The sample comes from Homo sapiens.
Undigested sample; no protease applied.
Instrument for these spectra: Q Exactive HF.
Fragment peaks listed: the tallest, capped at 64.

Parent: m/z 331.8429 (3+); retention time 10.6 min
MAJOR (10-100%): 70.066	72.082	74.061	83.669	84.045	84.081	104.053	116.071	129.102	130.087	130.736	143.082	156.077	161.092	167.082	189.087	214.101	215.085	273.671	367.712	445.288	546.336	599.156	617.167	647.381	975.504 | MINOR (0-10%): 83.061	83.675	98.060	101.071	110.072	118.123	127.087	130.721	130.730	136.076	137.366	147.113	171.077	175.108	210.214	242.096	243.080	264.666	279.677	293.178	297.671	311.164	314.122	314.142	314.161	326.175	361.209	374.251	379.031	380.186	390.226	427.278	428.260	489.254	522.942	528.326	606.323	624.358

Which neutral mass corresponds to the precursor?
Result 992.507 Da; calc: (m/z − 1.00728) × 3.

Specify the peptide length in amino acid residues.
It contains 9 residues.

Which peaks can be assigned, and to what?
  147.113 y1+
  74.061 y1++
  374.251 y3+
  445.288 y4+
  546.336 y5+
  273.671 y5++
  647.381 y6+
  367.712 y7++
  129.102 y1-H2O+
  130.087 y1-NH3+
  427.278 y4-H2O+
  428.260 y4-NH3+
  528.326 y5-H2O+
  264.666 y5-H2O++
  242.096 b2-H2O+
  243.080 b2-NH3+
  101.071 a1+
  84.045 immonium Q-NH3
  84.081 immonium K-NH3
  104.053 immonium M

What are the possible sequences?
QMSTTARAK
Confidence: 0.99

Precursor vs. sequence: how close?
The deviation from the calculated m/z of 331.8430 is -0.4 ppm.

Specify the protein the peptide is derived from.
Junction plakoglobin (JUP, P14923), residues 75 to 83.

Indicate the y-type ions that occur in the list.
y1, y3, y4, y5, y6 and y7.